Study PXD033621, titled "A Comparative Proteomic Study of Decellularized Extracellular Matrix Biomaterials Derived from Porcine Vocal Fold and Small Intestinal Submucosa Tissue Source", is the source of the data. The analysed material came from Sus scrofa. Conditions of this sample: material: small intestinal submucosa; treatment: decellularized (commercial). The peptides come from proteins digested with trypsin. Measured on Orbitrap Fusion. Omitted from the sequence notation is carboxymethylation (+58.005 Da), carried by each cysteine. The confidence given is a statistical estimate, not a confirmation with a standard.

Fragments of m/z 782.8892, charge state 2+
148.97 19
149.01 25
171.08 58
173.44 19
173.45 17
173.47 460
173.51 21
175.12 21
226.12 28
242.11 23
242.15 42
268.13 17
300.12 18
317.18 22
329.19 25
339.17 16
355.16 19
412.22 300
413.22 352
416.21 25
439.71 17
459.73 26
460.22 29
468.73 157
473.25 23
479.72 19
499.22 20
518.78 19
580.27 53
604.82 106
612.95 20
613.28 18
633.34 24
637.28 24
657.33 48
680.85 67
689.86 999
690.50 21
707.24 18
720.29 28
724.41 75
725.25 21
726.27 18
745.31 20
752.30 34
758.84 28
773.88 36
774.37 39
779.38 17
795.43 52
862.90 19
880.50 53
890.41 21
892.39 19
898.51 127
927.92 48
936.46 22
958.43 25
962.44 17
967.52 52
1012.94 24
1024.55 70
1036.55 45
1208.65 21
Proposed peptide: GEP[Oxidation]GP[Oxidation]AGSVGPAGAVGPR
Confidence in the match: favoured
Peak identities: y(1) 175.12, internal GPA 226.12, internal GP[Oxidation]A 242.11, b(3) 300.12, y(3) 329.19, internal P[Oxidation]GP[Oxidation]A 355.16, internal P[Oxidation]GP[Oxidation]AGS 499.22, y(14)++ 604.82, y(15)++ 633.34, y(16)-H2O++ 680.85, y(16)++ 689.86, y(8) 724.41, parent-H2O++ 773.88, parent-NH3++ 774.37, y(10) 880.50, y(11) 967.52, y(12) 1024.55, y(14) 1208.65